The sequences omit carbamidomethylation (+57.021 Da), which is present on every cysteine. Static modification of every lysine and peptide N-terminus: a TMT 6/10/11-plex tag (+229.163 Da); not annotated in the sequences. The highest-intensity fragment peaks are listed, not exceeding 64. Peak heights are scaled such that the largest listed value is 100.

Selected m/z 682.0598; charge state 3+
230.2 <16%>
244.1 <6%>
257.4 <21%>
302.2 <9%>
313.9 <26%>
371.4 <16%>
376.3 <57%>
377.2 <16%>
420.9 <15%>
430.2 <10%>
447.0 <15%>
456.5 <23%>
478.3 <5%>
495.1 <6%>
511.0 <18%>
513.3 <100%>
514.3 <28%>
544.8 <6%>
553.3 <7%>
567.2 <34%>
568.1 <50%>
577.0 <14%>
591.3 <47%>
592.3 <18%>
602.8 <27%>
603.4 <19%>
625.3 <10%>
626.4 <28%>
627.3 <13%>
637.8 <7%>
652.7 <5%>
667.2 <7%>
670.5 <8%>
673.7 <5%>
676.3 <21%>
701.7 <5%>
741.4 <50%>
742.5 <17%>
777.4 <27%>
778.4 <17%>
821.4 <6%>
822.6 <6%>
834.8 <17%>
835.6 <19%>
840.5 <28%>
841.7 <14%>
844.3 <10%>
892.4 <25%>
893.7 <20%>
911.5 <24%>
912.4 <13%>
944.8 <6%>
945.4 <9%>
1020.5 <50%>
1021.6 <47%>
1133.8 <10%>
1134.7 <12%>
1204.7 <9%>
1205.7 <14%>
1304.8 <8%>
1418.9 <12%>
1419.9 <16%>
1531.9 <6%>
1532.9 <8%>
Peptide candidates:
1. FTIWDQIAVDLHK (very high, 99%)
Molecular formula: C91[13C]8H152N20[15N]2O24 | Precursor error: +0.8 ppm | Matched intensity: 68% | From protein: Ubiquitin-activating enzyme E1 1 (PAPYR_7259, A0ABQ8UDI7) | Location: 1040-1052 | Taxon: Paratrimastix pyriformis | Residues the ladder does not order: F1-T2
Annotation: 513.3: y(2), 376.3: y(1), 741.4: y(4), 1020.5: b(6), 591.3: b(3), 567.2: b(7) 2+, 626.4: y(3), 840.5: y(5), 514.3: y(2) M+1, 777.4: b(4), 602.8: b(8) 2+, 313.9: y(3) 2+, 892.4: b(5), 911.5: y(6), 456.5: y(6) 2+, 676.3: prec-H2O 3+, 257.4: y(2) 2+, 511.0: b(6) 2+, 592.3: b(3) M+1, 742.5: y(4) M+1, 834.8: b(12) 2+ or y(12) 2+, 778.4: b(4) M+1, 371.4: y(4) 2+, 420.9: y(5) 2+, 577.0: y(8) 2+, 841.7: y(5) M+1, 912.4: y(6) M+1, 627.3: y(3) M+1, 625.3: y(9)-H2O 2+, 1204.7: b(8), 1531.9: b(11), 652.7: b(9) 2+, 478.3: b(2)

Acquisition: Species sampled: Paratrimastix pyriformis. The sample: material: cells; tmt channels: differential centrifugation subcellular fractions (LOPIT). Enzymatic digestion was performed using trypsin. MS instrument: Orbitrap Fusion | fragmentation: CID. Low-resolution MS/MS; allow 0.5 m/z on fragment masses.